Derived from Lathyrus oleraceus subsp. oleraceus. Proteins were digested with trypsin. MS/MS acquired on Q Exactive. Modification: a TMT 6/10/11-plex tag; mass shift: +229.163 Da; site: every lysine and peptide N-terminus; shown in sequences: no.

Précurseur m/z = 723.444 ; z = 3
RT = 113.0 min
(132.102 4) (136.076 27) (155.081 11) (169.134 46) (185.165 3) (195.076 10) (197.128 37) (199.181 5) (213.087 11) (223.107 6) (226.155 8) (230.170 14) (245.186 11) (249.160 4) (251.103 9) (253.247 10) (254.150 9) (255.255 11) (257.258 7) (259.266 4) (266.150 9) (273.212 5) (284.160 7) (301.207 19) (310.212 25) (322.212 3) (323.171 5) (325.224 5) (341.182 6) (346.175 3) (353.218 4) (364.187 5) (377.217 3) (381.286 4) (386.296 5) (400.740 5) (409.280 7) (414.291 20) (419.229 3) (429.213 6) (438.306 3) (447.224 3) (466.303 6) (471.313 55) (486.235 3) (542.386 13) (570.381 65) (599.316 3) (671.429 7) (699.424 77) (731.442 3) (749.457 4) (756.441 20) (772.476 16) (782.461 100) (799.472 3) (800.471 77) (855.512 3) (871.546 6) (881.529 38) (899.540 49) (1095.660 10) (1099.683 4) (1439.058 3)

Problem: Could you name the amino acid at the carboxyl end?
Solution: It is leucine or isoleucine (L/I).

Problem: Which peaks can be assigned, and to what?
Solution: y1 +L at 132.102; y2 +L at 245.186; b1 +A at 301.207; b2 +L at 414.291; b3 +G at 471.313; b4 +V at 570.381; b5 +E at 699.424; b6 +T at 800.471; b7 +V at 899.540; b9 +PV at 1095.660; b6-H2O at 782.461; b7-H2O at 881.529; a1 at 273.212; a2 at 386.296; a4 at 542.386; a5 at 671.429; a6 at 772.476; a7 at 871.546; internal-GP at 155.081; internal-VP-CO at 169.134; internal-VP at 197.128; internal-SY-CO at 223.107; internal-SY at 251.103; internal-VGP at 254.150; internal-PVS-H2O at 266.150; internal-PVS at 284.160; internal-PVL at 310.212; internal-GPVS at 341.182; internal-SYL-H2O at 346.175; internal-VGPV at 353.218; internal-SYL at 364.187; internal-VPVL at 409.280; internal-PVSY at 447.224; internal-PVLVG at 466.303; Imm-Y at 136.076; cleaved tag at 230.170

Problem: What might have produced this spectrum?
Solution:
#1 ALGVETVPVLVGPVSYLLL (firm, 99%)